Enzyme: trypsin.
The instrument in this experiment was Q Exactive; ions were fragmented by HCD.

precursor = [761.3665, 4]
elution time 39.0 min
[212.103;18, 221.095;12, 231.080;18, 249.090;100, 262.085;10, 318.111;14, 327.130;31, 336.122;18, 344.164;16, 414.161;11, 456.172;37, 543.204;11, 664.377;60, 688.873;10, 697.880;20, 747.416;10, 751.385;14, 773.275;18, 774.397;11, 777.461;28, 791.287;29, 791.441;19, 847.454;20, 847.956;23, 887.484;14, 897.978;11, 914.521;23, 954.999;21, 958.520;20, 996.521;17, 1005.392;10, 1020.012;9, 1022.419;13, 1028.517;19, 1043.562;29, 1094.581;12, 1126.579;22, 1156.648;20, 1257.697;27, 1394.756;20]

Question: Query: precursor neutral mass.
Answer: First m/z − 1.00728, then × 4: 3041.437 Da.

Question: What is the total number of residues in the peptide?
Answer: 27 amino acid residues.

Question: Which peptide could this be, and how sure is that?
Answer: M(ox)TSPNDEPVM(ox)NTAEVHTIEHLGATFLR [99%]

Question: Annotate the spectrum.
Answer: 664.38 [y(6)], 777.46 [y(7)], 914.52 [y(8)], 1043.56 [y(9)], 1156.65 [y(10)], 1257.70 [y(11)], 1394.76 [y(12)], 697.88 [y(12)++], 747.42 [y(13)++], 847.45 [y(15)++], 897.98 [y(16)++], 955.00 [y(17)++], 1028.52 [y(18)++], 1126.58 [y(20)++], 751.39 [y(20)+++], 249.09 [b(2)], 336.12 [b(3)], 791.29 [b(7)], 688.87 [y(12)-H2O++], 996.52 [y(18)-CH4SO++], 1020.01 [y(18)-NH3++], 1094.58 [y(20)-CH4SO++], 231.08 [b(2)-H2O], 318.11 [b(3)-H2O], 773.28 [b(7)-H2O], 221.10 [a(2)], 212.10 [internal PN], 262.09 [internal M(ox)N], 327.13 [internal PND], 344.16 [internal PVM(ox)], 414.16 [internal SPND], 456.17 [internal PNDE], 847.96 [y(15)++ isotope]

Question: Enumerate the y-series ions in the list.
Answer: y6, y7, y8, y9, y10, y11, y12, y13, y15, y16, y17, y18 and y20.

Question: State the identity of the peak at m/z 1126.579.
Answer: m/z 1126.579 is identified as y(20)++, representing the last 20 residues (PVMNTAEVHTIEHLGATFLR), charge 2+.

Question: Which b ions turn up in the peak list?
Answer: b2, b3 and b7.